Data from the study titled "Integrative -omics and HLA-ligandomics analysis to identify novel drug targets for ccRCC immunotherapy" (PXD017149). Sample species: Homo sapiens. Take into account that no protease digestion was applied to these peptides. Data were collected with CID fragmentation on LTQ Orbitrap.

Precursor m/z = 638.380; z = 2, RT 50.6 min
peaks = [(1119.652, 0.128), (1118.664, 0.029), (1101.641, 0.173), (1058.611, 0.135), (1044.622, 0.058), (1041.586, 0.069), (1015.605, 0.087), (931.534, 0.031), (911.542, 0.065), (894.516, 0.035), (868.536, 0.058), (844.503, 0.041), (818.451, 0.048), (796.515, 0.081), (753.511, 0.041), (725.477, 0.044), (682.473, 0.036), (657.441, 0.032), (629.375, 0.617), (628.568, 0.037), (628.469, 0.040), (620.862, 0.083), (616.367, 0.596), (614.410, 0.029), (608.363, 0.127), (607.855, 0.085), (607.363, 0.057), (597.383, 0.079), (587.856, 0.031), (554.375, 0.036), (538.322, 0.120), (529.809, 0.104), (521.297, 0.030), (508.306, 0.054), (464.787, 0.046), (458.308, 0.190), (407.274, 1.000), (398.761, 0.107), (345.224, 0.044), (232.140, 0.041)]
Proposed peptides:
1) TVFDAKRLIGR	99%
PTMs: none; Calculated mass: 1274.7459 Da; Cleavages seen: 9 of 10; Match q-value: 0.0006; Precursor neutral mass: 1274.745 Da
Fragment ions:
m/z 407.274: y7 2+
m/z 629.375: p-H2O 2+
m/z 458.308: y4
m/z 1101.641: b10
m/z 1058.611: y9-NH3
m/z 538.322: y9 2+
m/z 398.761: y7-NH3 2+
m/z 529.809: y9-NH3 2+
m/z 796.515: y7-NH3
m/z 597.383: y5-NH3
m/z 911.542: y8-NH3
m/z 1044.622: b9
m/z 818.451: b7
m/z 464.787: y8 2+
m/z 725.477: y6-NH3
m/z 345.224: y3
m/z 232.140: y2
m/z 587.856: y10 2+
m/z 931.534: b8
m/z 614.410: y5